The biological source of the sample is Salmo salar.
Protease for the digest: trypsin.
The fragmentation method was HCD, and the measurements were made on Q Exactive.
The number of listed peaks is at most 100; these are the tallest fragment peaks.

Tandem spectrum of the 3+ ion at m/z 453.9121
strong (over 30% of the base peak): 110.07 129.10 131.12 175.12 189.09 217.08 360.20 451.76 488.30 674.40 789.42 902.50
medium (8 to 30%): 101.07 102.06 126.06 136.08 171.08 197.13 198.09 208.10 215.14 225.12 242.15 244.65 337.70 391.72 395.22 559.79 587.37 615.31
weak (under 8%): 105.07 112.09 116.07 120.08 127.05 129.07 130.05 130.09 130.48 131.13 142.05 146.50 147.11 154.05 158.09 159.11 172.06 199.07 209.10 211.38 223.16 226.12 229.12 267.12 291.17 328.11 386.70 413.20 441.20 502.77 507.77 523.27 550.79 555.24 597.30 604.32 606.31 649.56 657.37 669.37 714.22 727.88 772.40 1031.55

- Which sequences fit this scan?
  LQSEIDSVKGQR [0.99]

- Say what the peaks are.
  101.07,imm Q
102.06,imm E
112.09,imm R-NH3
158.09,y1-NH3+
175.12,y1+
189.09,internal SE-CO
199.07,internal SE-H2O
217.08,internal SE
225.12,b2-NH3+
229.12,internal ID
242.15,b2+
244.65,y4++
337.70,y6++
360.20,y3+
386.70,y7-NH3++
395.22,y7++
441.20,b4-NH3+
451.76,y8++
488.30,y4+
550.79,y10-H2O++
559.79,y10++
587.37,y5+
615.31,y11-NH3++
657.37,y6-NH3+
674.40,y6+
772.40,y7-NH3+
789.42,y7+
902.50,y8+
1031.55,y9+